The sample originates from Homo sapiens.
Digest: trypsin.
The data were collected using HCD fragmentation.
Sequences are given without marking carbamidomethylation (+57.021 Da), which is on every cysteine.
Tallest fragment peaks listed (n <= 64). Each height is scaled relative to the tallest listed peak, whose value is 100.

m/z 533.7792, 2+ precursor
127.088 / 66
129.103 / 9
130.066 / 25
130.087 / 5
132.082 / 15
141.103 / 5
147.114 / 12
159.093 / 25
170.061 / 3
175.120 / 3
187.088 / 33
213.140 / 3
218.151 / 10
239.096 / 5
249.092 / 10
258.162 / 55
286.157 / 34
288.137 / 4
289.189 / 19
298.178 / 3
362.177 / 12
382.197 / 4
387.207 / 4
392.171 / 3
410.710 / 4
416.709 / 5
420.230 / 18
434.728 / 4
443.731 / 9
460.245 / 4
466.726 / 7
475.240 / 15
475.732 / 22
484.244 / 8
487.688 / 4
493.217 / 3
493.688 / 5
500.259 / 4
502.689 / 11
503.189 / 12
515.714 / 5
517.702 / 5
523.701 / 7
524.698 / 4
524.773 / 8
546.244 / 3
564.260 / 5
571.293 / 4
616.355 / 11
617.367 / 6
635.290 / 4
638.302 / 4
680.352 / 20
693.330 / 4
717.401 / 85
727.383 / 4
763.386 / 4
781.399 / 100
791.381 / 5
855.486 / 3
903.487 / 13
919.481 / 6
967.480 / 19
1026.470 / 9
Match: VWTM[Oxidation]LMAAK, 95%
Formula: C48H79N11O12S2 | Calculated monoisotopic mass: 1065.5351 Da | Mass error: +8.2 ppm | Bonds covered: 7 of 8 | Protein: Kinesin-like protein KIF3A (KIF3A, Q9Y496) | Organism: Homo sapiens | Order not fixed by the main ion series: M4-L5
Annotation: 147.114 y1, 218.151 y2, 289.189 y3, 420.230 y4, 680.352 y6, 781.399 y7, 967.480 y8, 484.244 y8(2+), 286.157 b2, 387.207 b3, 129.103 y1-18, 130.087 y1-17, 616.355 y6-64, 717.401 y7-64, 763.386 y7-18, 382.197 y7-18(2+), 903.487 y8-64, 475.240 y8-18(2+), 475.732 y8-17(2+), 258.162 a2, 524.773 p-18(2+), 249.092 internal-TM[Oxidation], 288.137 internal-WT, 362.177 internal-TM[Oxidation]L, 392.171 internal-M[Oxidation]LM, 493.217 internal-TM[Oxidation]LM, 159.093 imm. W